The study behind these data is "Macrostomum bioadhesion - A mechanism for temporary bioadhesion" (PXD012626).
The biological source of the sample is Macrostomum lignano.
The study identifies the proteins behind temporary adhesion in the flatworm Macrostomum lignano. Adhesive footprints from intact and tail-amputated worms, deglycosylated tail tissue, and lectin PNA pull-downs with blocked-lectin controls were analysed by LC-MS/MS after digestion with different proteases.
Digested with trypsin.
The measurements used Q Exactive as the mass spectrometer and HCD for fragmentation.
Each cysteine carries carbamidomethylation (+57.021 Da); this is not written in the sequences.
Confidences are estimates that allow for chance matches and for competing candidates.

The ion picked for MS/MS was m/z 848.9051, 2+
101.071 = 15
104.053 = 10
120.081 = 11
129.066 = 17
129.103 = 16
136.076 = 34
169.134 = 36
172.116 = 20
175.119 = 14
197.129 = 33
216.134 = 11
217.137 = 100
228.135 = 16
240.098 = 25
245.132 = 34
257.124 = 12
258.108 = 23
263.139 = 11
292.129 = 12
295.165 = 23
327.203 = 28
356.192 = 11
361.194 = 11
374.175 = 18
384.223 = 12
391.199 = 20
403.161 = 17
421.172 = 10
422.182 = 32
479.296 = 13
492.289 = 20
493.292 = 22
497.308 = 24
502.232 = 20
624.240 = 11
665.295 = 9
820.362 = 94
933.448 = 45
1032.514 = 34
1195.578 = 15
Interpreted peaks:
| m/z | ion |
|---|---|
| 175.119 | y1 +R |
| 422.182 | y3 +SC |
| 624.240 | y5 +SD |
| 820.362 | y7 +PV |
| 933.448 | y8 +L |
| 1032.514 | y9 +V |
| 1195.578 | y10 +Y |
| 245.132 | b2 +MI |
| 374.175 | b3 +E |
| 502.232 | b4 +Q |
| 665.295 | b5 +Y |
| 217.137 | a2 |
| 169.134 | PV-CO internal |
| 197.129 | PV internal |
| 240.098 | EQ-H2O internal |
| 258.108 | EQ internal |
| 263.139 | YV internal |
| 292.129 | QY internal |
| 391.199 | QYV internal |
| 403.161 | EQY-H2O internal |
| 421.172 | EQY internal |
| 101.071 | immonium Q |
| 104.053 | immonium M |
| 136.076 | immonium Y |
Peptide: MIEQYVLPVSDSCR
Assignment confidence: 99%
Modifications: only the fixed ones
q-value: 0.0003
Precursor neutral mass: 1695.796 Da
Order not fixed by the main ion series: M1-I2, P8-V9, S10-D11, S12-C13